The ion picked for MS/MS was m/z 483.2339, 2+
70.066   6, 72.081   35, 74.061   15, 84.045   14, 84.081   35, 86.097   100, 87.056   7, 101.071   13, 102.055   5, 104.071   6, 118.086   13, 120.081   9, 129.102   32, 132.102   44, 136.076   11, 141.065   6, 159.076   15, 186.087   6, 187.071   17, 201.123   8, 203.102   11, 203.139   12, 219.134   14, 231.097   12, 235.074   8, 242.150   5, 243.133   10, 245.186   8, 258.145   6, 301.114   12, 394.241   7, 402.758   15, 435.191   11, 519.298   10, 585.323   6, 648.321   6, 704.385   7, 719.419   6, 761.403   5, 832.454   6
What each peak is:
118.086	y(1) +V
219.134	y(2) +T
187.071	b(2) +GE
301.114	b(3) +N
201.123	y(2)-H2O
435.191	y(4)-H2O
159.076	a(2)
72.081	imm. V
74.061	imm. T
84.045	imm. E-H2O
86.097	imm. L/I
87.056	imm. N
102.055	imm. E
Match: GENLVSM[Oxidation]TV
Reliability: 0.98
Close rivals: none close
Modifications: oxidation on M7; Formula: C39H68N10O16S; Bonds covered: 4 of 8; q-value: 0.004; Observed mass: 964.453 Da

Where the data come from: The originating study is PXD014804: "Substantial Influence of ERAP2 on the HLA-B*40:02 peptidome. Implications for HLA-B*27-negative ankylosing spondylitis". The sample was taken from Homo sapiens. Sample conditions: strain: HMy2.C1R transfected with HLA-B*40:02; material: B lymphoblastoid cells; extract: HLA class I-bound peptides (W6/32 immunoaffinity, acid elution). Was there a digestion step? No, the peptides were measured without protease treatment. MS2 spectra: HCD, acquired on Q Exactive.